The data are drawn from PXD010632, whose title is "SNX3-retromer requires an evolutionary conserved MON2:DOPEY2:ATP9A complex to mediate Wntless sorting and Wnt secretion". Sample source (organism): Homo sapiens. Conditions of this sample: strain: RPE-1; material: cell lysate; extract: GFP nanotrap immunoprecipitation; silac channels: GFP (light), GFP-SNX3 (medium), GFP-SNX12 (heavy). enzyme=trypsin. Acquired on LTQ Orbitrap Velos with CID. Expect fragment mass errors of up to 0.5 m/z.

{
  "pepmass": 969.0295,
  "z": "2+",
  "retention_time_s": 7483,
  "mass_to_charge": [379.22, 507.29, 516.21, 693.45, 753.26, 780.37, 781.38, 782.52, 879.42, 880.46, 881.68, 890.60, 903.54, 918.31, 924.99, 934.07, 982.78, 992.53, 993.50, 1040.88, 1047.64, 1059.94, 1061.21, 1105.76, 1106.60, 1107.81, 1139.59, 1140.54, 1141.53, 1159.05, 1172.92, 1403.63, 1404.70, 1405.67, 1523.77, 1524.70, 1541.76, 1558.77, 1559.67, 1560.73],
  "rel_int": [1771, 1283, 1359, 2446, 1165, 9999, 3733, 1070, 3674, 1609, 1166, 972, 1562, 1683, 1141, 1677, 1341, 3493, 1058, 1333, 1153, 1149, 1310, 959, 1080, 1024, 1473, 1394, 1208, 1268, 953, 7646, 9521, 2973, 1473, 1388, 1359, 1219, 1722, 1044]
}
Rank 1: FLATTPNSLLVSWQPPR[Label:13C(6)15N(4)] (prob. 0.99)
Formula: C84[13C]6H139N19[15N]4O24; Mass error: -0.1 ppm; Share of listed intensity explained: 50%; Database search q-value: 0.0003; Protein's organism: Homo sapiens; Precursor neutral mass: 1936.044 Da; Order not fixed by the main ion series: F1-T5, P6-L9, S12-W13, P15-R17
Assigned peaks: 379.22 (y3), 507.29 (y4), 516.21 (b5-H2O), 693.45 (y5 or y12-H2O^2), 780.37 (y6), 781.38 (y6 M+1), 879.42 (y7), 880.46 (y7 M+1), 992.53 (y8), 993.50 (y8 M+1), 1139.59 (b11-H2O), 1403.63 (y12), 1541.76 (b14-NH3), 1558.77 (b14)